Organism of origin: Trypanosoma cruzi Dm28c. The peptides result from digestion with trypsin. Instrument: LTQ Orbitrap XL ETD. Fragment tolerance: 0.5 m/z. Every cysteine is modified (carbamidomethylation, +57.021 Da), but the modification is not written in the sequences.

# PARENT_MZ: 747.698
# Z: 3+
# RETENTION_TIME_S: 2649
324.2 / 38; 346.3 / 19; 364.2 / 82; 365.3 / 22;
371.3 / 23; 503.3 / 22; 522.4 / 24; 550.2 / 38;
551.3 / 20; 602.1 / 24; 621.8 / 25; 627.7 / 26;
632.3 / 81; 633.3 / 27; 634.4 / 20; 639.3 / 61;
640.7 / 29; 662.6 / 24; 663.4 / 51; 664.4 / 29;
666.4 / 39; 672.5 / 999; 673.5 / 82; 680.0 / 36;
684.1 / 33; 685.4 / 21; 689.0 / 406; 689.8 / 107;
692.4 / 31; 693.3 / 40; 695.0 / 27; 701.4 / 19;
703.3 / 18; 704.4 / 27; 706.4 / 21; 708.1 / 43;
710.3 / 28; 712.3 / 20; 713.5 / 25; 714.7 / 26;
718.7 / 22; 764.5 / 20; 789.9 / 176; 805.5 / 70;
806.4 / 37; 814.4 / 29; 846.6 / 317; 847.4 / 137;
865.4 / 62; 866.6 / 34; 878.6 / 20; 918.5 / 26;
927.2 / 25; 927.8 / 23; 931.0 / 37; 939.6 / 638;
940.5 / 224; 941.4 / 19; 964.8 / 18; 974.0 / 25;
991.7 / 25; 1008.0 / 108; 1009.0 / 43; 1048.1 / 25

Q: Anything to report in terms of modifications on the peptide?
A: The answer is no.

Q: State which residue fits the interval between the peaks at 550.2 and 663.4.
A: Gap: 113.2 | Match: leucine or isoleucine (L/I) | Residue mass: 113.1

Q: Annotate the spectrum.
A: 503.3 y4 | 632.3 y5 +E | 689.0 y11(2+) | 789.9 y13(2+) +SD | 846.6 y14(2+) +I | 939.6 y15(2+) +W | 1008.0 y16(2+) +H | 672.5 y16(3+) | 364.2 b3 +LLH | 550.2 b4 +W | 663.4 b5 +I | 865.4 b7 +SD | 805.5 b13(2+) | 1048.1 b17(2+) | 365.3 b3 13C | 633.3 y5 13C | 866.6 b7 13C

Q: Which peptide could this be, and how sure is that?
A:
- LLHWISDNRETEDEDQLK (99%)

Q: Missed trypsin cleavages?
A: Missed cleavage count: 1; located after R9.